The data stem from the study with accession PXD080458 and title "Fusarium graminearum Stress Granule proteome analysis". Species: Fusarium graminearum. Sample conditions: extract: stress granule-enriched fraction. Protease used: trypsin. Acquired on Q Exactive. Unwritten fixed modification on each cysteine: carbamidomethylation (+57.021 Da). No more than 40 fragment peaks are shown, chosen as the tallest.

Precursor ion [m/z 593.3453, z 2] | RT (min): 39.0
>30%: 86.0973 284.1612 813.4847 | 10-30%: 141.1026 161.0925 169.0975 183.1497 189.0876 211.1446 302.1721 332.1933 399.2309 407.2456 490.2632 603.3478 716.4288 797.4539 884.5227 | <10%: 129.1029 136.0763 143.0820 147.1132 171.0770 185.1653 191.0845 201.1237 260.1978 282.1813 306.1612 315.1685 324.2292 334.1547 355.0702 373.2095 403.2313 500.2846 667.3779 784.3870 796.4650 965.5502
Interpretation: TSIAPLISANAK, firm
Mods: none; Calculated mass: 1184.6765 Da; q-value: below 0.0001; Protein match: Eukaryotic translation initiation factor 3 subunit J (HCR1, A0A2H3FU83); Protein's organism: Gibberella zeae; Observed mass: 1184.676 Da
What each peak is:
86.0973: imm. L/I
813.4847: y8
284.1612: b3-H2O
189.0876: b2
490.2632: y5
884.5227: y9
407.2456: y8²⁺
603.3478: y6
302.1721: b3
211.1446: internal-PL
161.0925: a2
183.1497: internal-PL-CO
716.4288: y7
169.0975: internal-AP
141.1026: internal-AP-CO
332.1933: y3
403.2313: y4
147.1132: y1
171.0770: b2-H2O
129.1029: y1-H2O
201.1237: y2-NH3
373.2095: b4
324.2292: internal-PLI
315.1685: y3-NH3
796.4650: y8-NH3
282.1813: internal-IAP